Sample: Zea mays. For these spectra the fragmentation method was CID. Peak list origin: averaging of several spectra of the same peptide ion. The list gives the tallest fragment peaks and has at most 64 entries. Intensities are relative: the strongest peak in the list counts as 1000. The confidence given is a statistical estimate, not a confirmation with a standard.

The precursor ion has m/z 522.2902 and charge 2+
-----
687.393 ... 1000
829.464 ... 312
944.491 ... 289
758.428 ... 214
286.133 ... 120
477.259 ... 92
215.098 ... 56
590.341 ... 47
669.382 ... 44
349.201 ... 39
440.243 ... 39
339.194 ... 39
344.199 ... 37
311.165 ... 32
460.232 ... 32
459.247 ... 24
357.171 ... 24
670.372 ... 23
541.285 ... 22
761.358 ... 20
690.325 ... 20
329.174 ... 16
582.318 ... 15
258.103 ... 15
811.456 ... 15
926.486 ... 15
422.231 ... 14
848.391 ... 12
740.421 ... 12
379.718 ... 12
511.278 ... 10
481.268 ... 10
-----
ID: VDAAPIQTTK
Match probability: 0.99
Runners-up: none
Molecular formula: C45H78N12O16; Theoretical neutral mass: 1042.5659 Da; Bond coverage: 7 of 9
Annotated peaks:
-----
687.393 ... 1000 <y6>
829.464 ... 312 <y8>
944.491 ... 289 <y9>
758.428 ... 214 <y7>
286.133 ... 120 <b3>
477.259 ... 92 <y4>
215.098 ... 56 <b2>
590.341 ... 47 <y5>
669.382 ... 44 <y6-H2O>
349.201 ... 39 <y3>
440.243 ... 39 <PIQT internal>
339.194 ... 39 <PIQ internal>
344.199 ... 37 <y6++>
311.165 ... 32 <unassigned>
460.232 ... 32 <y4-NH3>
459.247 ... 24 <y4-H2O>
357.171 ... 24 <b4>
670.372 ... 23 <y6-NH3>
541.285 ... 22 <PIQTT internal>
761.358 ... 20 <unassigned>
690.325 ... 20 <unassigned>
329.174 ... 16 <a4>
582.318 ... 15 <unassigned>
258.103 ... 15 <DAA internal>
811.456 ... 15 <y8-H2O>
926.486 ... 15 <y9-H2O>
422.231 ... 14 <unassigned>
848.391 ... 12 <unassigned>
740.421 ... 12 <y7-H2O>
379.718 ... 12 <y7++>
511.278 ... 10 <unassigned>
481.268 ... 10 <unassigned>
-----